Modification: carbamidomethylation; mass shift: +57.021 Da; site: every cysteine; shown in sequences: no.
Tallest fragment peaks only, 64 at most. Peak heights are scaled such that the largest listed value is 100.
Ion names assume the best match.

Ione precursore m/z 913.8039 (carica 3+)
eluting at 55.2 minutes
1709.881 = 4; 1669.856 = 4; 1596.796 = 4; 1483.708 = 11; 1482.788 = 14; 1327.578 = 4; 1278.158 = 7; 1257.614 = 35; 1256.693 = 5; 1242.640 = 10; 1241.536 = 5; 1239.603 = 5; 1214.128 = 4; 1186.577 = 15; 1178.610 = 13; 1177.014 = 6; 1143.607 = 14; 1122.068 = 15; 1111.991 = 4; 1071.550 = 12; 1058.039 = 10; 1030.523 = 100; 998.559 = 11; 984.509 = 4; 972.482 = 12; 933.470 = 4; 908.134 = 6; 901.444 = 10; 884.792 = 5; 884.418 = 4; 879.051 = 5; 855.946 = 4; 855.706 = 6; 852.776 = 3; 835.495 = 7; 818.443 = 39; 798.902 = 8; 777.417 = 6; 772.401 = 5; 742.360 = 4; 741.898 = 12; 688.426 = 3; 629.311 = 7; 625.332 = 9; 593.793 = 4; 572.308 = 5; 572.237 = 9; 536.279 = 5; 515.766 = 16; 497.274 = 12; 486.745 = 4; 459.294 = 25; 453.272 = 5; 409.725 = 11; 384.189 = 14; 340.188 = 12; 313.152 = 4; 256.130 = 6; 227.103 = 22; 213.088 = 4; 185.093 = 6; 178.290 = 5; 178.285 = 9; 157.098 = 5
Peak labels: y4 (459.294), y7 +PFD (818.443), y7++ (409.725), y8 +D (933.470), y9 +P (1030.523), y9++ (515.766), y10 +I (1143.607), y10++ (572.308), y11 +I (1256.693), y13 +PE (1482.788), y13++ (741.898), y14++ +A (777.417), y18++ (984.509), y19++ +F (1058.039), y20++ +Q (1122.068), y21++ +I (1178.610), y22++ +A (1214.128), y23++ +G (1242.640), y24++ +A (1278.158), b2 +PS (185.093), b3 +A (256.130), b4 +G (313.152), b5 +A (384.189), b6 +I (497.274), b7 +Q (625.332), b8 +F (772.401), b9 +E (901.444), b10 +A (972.482), b11 +V (1071.550), b12 +D (1186.577), b13 +A (1257.614), b15 +PE (1483.708), b16 +I (1596.796), b17 +I (1709.881), b9-NH3 (884.418), b13-H2O (1239.603), a2 (157.098), prec-NH3+++ (908.134), internal PD (213.088), internal PE (227.103), internal PEI (340.188), internal PEII (453.272), internal PDPFD (572.237)
Peptide call: PSAGAIQFEAVDAPEIIPDPFDPSKK
Certainty: 55%
Runners-up: SPAGAIQFEAVDAPEIIPDPFDPSKK (20%); something else (25%)

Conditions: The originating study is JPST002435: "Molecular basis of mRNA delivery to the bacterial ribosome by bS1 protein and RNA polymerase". The specimen is from Escherichia coli. Cleaved with trypsin. Recorded with HCD fragmentation (instrument: Orbitrap Fusion Lumos).